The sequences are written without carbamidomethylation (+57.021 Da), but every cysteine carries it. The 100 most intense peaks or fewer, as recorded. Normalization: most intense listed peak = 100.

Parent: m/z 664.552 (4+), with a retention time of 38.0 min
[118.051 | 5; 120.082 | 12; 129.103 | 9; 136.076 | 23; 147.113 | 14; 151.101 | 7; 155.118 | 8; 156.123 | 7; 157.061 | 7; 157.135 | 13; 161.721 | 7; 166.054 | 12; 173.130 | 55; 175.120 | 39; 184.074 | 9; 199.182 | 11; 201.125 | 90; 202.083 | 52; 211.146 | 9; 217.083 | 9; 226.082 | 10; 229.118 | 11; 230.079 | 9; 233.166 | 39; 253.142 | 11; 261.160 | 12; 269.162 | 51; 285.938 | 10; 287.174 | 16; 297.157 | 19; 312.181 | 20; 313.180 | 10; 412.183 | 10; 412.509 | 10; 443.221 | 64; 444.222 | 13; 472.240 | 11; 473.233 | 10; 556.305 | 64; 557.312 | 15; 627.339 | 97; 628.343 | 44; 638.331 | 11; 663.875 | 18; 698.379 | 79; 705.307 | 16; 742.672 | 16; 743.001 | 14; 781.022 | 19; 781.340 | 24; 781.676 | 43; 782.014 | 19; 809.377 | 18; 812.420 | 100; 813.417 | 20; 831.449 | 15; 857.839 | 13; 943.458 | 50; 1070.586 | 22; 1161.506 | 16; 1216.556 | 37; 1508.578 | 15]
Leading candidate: [Acetyl]-GSLDINDGHCGTGLGSEMNAALMHR, probability 90%
Mods: acetylation on the N-terminus | Calculated monoisotopic mass: 2654.1636 Da | Bond coverage: 9 of 24 | Protein: GRB2-related adapter protein 2 (GRAP2, O75791) | Precursor neutral mass: 2654.179 Da | Residues whose order the peaks leave open: G1-L14, G15-E17
Annotation:
173.130: int(SL-CO)
175.120: y1
201.125: int(SL)
202.083: int(ND-CO)
217.083: int(SE)
229.118: int(LD)
230.079: int(ND)
312.181: y2
443.221: y3
444.222: y3 13C
472.240: y8++
556.305: y4
557.312: y4 13C
627.339: y5
628.343: y5 13C
698.379: y6
812.420: y7
813.417: y7 13C
943.458: y8
1216.556: y11

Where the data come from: Sample organism: Homo sapiens. For these spectra the fragmentation method was HCD.